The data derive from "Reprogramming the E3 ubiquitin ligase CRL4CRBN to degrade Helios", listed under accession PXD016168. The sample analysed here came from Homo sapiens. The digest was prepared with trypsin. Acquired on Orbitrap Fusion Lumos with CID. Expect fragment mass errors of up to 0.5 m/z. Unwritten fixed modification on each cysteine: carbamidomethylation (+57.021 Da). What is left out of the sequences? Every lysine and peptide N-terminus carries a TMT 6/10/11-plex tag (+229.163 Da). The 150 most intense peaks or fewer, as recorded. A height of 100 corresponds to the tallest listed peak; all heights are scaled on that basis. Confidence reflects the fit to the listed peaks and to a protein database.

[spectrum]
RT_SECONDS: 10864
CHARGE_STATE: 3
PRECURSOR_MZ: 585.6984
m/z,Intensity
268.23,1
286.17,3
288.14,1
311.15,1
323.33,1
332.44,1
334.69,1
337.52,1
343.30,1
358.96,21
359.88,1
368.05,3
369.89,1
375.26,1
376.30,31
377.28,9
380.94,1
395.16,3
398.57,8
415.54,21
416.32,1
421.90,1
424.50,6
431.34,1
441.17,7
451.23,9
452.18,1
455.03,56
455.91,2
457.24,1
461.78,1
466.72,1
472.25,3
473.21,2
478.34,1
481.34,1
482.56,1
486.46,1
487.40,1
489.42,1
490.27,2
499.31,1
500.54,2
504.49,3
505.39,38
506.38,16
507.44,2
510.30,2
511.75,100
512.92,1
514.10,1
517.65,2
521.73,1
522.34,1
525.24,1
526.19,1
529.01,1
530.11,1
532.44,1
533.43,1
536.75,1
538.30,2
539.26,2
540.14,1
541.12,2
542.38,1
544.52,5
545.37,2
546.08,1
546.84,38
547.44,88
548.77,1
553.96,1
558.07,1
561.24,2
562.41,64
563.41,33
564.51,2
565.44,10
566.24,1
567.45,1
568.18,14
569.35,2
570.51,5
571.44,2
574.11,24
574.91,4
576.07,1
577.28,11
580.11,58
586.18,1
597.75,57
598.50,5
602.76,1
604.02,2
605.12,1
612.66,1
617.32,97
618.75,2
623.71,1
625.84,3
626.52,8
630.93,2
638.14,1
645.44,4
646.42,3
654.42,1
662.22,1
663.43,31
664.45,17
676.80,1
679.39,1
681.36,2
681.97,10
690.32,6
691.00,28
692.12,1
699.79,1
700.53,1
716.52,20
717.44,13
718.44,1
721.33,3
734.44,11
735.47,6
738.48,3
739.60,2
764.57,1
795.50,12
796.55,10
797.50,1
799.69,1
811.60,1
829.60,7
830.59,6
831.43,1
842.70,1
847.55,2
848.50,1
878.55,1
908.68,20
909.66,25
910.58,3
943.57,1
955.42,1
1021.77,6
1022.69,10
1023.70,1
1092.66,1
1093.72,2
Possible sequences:
  INLPAGILATGEK, confident, 99%
Molecular formula: C74[13C]8H141N17[15N]2O22; Calculated monoisotopic mass: 1754.0708 Da; Precursor error: +1.5 ppm; Explained intensity: 52%; Protein: Cyclin-dependent kinase 13 (CDK13, Q14004); Precursor neutral mass: 1754.073 Da; Order not shown by the fragments: I1-L3, P4-A5
Marked peaks: 376.30 -> y1 | 377.28 -> y1 13C | 398.57 -> b6++ | 415.54 -> y6-H2O++ | 424.50 -> y6++ | 455.03 -> b7++ | 505.39 -> y2 | 506.38 -> y2 13C | 511.75 -> b8++ | 546.84 -> b9++ | 562.41 -> y3 | 570.51 -> b3 | 580.11 -> parent-H2O+++ | 597.75 -> b10++ | 625.84 -> b11++ | 645.44 -> y4-H2O | 663.43 -> y4 | 664.45 -> y4 13C | 716.52 -> y5-H2O | 734.44 -> y5 | 735.47 -> y5 13C | 738.48 -> b5 | 795.50 -> b6 | 908.68 -> b7 | 1021.77 -> b8